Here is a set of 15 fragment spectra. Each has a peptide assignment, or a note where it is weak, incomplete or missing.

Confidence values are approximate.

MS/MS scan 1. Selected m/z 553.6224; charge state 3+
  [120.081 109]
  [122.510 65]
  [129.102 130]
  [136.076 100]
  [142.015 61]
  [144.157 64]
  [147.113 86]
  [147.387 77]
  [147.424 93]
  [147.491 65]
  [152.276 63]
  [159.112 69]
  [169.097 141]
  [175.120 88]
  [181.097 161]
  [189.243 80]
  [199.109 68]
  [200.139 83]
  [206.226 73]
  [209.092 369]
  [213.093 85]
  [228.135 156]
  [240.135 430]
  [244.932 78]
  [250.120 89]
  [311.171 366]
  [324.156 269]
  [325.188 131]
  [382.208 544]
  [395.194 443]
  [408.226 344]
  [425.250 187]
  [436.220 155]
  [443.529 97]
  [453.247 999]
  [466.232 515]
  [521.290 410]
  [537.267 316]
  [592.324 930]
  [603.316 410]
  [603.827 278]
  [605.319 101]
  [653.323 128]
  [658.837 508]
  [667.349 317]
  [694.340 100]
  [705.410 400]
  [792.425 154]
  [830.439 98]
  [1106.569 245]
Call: EPVQVSADQLASMRK
Confidence: almost certain, 99%
Share of listed intensity explained: 47%; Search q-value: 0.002; Observed mass: 1657.845 Da
Peak labels: {"y1-H2O": 129.102, "y1": 147.113, "a2": 199.109, "internal-VQ-CO": 200.139, "b2-H2O": 209.092, "internal-VQ": 228.135, "internal-PVQ": 325.188, "y7-H2O++": 408.226, "b4-H2O": 436.220, "y8-NH3++": 466.232, "y4": 521.290, "y5": 592.324, "y11++": 603.316, "y12-NH3++": 658.837, "y12++": 667.349, "b7-NH3": 694.340, "y6": 705.410, "y10": 1106.569}

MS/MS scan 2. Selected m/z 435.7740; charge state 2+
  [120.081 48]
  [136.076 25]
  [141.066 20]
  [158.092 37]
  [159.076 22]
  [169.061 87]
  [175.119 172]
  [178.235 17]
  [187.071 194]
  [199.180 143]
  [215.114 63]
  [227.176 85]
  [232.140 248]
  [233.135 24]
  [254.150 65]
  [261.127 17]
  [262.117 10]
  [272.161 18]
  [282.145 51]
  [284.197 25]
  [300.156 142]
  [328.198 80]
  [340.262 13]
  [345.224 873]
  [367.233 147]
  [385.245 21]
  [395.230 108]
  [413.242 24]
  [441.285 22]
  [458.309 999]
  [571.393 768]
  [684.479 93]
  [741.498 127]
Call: EGLLILGR
Confidence: almost certain, 98%
Share of listed intensity explained: 92%; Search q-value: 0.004; Observed mass: 869.533 Da
Peak labels: {"y1-NH3": 158.092, "a2": 159.076, "b2-H2O": 169.061, "y1": 175.119, "b2": 187.071, "internal-LL-CO": 199.180, "y2-NH3": 215.114, "internal-LL": 227.176, "y2": 232.140, "a3": 272.161, "b3-H2O": 282.145, "internal-GLL": 284.197, "b3": 300.156, "y3-NH3": 328.198, "internal-LLI": 340.262, "y3": 345.224, "a4": 385.245, "b4-H2O": 395.230, "b4": 413.242, "y4-NH3": 441.285, "y4": 458.309, "y5": 571.393, "y6": 684.479, "y7": 741.498}

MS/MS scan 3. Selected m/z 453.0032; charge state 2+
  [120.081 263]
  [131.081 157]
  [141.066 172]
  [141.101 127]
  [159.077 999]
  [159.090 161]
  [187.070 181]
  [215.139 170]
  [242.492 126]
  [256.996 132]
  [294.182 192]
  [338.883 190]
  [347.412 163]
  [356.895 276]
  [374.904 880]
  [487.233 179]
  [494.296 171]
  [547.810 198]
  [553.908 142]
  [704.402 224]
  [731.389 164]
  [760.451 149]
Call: not identified
Observed mass: 903.992 Da

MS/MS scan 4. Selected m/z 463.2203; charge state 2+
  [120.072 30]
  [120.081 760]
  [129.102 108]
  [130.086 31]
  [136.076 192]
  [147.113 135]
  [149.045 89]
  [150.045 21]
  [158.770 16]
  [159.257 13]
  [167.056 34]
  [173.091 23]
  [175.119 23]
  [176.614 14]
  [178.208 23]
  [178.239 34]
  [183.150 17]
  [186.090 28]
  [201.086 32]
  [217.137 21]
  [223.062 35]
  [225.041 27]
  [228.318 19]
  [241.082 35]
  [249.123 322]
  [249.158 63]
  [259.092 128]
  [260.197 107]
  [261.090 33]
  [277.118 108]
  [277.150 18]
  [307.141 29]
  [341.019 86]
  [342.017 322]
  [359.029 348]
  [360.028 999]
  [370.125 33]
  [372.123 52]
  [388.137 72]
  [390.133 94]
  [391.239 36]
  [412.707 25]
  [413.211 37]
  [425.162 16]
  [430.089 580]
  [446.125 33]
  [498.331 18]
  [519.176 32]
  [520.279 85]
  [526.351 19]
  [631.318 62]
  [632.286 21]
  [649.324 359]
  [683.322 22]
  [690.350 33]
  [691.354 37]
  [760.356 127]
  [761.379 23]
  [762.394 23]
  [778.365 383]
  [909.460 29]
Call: FEEEMIK
Confidence: highly likely, 95%
Share of listed intensity explained: 44%; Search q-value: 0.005; Observed mass: 924.426 Da
Peak labels: {"Imm-F": 120.081, "y1-H2O": 129.102, "y1-NH3": 130.086, "y1": 147.113, "a2": 249.123, "y2": 260.197, "b2": 277.118, "internal-EEE-H2O": 370.125, "internal-EEM-H2O": 372.123, "internal-EEE": 388.137, "internal-EEM": 390.133, "y3": 391.239, "internal-EEEM": 519.176, "y4": 520.279, "y5-H2O": 631.318, "y5": 649.324, "y6-H2O": 760.356, "y6": 778.365}

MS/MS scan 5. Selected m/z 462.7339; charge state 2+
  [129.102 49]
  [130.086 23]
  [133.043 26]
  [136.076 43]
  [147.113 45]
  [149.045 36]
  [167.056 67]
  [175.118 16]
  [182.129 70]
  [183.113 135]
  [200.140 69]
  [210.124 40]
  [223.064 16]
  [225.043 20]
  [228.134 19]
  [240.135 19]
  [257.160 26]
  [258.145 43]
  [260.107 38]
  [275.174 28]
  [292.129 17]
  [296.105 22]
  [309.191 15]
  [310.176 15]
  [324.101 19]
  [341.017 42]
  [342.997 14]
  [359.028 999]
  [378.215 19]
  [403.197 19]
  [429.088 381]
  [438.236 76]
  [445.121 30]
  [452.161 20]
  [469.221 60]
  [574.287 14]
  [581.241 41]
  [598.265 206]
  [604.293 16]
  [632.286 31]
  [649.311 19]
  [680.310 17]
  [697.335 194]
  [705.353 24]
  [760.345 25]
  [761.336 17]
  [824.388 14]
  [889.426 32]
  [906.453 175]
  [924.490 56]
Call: QVVC(cam)YQK
Confidence: highly likely, 95%
Share of listed intensity explained: 33%; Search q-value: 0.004; Observed mass: 923.453 Da
Peak labels: {"y1-H2O": 129.102, "y1-NH3": 130.086, "Imm-C(cam)": 133.043, "Imm-Y": 136.076, "y1": 147.113, "a2": 200.140, "b2-H2O": 210.124, "b2": 228.134, "y2-H2O": 257.160, "y2-NH3": 258.145, "y2": 275.174, "b3-H2O": 309.191, "b3-NH3": 310.176, "y3": 438.236, "internal-C(cam)YQ": 452.161, "b4-H2O": 469.221, "y4-NH3": 581.241, "y4": 598.265, "b5-H2O": 632.286, "y5-NH3": 680.310, "y5": 697.335, "b6-H2O": 760.345, "b6-NH3": 761.336}

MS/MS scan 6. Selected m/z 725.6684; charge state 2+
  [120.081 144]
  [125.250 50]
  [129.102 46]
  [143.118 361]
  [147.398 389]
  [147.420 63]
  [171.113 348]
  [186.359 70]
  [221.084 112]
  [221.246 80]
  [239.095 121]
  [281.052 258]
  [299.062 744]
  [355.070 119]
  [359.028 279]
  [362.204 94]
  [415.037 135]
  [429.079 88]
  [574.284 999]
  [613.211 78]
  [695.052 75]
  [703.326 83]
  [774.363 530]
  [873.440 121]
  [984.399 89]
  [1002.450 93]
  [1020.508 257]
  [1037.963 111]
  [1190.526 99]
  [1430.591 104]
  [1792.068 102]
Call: unidentified
Observed mass: 1449.322 Da

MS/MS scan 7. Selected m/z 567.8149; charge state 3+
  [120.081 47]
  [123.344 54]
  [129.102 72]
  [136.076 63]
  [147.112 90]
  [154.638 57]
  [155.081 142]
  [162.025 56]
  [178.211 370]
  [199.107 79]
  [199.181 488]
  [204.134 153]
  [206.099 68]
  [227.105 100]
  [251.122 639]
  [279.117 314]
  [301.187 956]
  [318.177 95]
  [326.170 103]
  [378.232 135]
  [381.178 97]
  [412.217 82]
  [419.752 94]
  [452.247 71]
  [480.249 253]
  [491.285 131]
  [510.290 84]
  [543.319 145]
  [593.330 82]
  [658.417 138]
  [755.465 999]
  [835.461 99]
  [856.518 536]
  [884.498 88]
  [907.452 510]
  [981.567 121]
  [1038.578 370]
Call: no confident match
Observed mass: 1700.423 Da

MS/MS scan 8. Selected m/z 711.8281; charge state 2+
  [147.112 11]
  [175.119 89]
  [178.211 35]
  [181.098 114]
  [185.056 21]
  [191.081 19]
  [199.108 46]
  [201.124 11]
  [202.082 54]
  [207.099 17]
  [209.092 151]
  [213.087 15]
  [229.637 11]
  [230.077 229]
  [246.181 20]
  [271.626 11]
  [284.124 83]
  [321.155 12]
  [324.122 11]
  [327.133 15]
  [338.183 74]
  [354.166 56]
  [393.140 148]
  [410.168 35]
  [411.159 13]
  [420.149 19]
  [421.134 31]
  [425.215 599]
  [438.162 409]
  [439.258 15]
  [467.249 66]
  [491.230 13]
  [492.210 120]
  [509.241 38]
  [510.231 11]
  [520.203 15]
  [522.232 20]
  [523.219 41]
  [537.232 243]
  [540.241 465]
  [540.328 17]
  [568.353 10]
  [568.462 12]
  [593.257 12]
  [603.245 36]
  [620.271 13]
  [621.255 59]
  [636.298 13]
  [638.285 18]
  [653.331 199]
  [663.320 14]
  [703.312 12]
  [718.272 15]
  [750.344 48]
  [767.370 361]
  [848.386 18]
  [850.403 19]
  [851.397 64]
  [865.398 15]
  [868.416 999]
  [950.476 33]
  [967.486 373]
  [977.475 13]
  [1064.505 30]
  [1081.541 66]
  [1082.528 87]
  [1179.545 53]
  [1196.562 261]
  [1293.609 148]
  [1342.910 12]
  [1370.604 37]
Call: no confident match
Observed mass: 1421.642 Da

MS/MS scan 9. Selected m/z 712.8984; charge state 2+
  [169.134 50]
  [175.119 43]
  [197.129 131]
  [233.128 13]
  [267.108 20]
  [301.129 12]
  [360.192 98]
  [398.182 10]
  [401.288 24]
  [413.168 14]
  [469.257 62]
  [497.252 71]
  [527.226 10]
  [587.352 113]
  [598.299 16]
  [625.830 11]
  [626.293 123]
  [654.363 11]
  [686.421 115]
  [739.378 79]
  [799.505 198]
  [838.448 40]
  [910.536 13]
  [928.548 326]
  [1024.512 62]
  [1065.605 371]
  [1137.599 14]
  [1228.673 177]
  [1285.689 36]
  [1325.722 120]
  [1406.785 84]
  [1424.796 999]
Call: no peptide assigned
Observed mass: 1423.782 Da

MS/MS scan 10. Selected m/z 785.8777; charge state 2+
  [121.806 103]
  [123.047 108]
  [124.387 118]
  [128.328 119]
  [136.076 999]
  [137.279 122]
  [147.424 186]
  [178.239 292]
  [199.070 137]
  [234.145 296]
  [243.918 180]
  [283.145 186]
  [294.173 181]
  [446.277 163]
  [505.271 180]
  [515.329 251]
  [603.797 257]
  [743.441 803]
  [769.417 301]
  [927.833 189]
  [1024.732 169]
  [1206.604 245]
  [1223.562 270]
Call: no confident match
Observed mass: 1569.741 Da

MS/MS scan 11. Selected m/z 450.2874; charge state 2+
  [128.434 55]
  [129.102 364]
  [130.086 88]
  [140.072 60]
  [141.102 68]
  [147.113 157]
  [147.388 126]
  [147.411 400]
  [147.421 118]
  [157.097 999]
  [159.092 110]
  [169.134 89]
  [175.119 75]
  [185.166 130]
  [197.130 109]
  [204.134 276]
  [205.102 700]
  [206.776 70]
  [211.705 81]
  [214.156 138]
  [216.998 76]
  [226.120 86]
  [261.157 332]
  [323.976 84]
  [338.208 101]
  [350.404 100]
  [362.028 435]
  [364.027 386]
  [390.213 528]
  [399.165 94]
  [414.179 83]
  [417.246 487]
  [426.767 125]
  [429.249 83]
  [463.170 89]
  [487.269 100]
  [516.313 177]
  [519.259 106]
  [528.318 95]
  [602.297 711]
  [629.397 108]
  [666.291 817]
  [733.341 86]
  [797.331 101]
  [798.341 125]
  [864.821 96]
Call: unassigned
Observed mass: 898.560 Da

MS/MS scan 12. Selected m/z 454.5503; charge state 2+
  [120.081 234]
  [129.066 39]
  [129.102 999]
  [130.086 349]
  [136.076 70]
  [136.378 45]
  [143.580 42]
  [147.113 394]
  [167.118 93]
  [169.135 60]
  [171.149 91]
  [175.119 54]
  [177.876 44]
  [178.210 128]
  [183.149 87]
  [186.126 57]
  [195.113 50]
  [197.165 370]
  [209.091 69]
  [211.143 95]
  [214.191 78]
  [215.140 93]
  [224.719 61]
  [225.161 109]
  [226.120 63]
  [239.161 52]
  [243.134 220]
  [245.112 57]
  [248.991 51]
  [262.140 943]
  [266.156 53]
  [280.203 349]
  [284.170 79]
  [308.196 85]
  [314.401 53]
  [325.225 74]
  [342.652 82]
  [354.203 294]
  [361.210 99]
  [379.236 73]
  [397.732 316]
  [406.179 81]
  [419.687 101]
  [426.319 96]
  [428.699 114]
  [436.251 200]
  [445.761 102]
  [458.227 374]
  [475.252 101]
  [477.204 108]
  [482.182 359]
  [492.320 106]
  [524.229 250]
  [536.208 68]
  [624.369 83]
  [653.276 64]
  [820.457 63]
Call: unknown
Observed mass: 907.086 Da

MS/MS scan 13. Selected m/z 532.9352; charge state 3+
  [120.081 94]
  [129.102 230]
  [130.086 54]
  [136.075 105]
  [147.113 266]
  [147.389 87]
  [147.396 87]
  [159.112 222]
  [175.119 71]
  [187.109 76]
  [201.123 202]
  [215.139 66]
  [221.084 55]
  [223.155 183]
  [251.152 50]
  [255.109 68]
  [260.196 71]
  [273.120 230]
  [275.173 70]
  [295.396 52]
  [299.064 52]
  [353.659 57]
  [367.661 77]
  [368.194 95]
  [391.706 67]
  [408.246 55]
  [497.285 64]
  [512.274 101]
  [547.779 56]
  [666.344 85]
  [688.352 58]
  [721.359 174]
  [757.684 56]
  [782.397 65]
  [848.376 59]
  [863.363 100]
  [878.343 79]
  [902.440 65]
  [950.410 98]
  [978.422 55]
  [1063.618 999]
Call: unassigned
Observed mass: 1595.784 Da

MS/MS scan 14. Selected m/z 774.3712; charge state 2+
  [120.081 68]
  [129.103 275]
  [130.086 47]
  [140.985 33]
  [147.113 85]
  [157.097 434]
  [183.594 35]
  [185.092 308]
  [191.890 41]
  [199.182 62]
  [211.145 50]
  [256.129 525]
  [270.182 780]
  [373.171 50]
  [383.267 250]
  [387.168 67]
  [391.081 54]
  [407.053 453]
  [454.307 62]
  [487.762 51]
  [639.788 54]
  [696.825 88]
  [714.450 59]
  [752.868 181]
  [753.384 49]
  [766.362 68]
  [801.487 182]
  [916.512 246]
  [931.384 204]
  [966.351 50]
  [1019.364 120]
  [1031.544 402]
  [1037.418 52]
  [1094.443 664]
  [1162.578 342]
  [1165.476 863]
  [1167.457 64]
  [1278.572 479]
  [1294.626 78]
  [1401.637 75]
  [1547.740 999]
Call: not identified
Observed mass: 1546.728 Da

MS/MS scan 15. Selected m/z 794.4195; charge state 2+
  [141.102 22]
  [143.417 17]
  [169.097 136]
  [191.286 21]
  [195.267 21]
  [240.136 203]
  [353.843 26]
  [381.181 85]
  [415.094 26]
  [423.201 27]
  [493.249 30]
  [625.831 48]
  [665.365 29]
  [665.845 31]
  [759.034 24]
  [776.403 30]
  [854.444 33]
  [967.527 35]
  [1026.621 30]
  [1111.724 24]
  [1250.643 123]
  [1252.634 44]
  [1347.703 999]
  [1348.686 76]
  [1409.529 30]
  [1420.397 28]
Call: no peptide assigned
Observed mass: 1586.824 Da

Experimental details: Species listed for the study: Spodoptera frugiperda and Trichoplusia ni. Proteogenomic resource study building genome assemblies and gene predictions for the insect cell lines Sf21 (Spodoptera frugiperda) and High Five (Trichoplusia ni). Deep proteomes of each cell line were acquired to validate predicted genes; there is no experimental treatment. Digestion enzyme: trypsin. Multiply charged fragments may be listed at their singly charged m/z, since the data were charge-deconvoluted.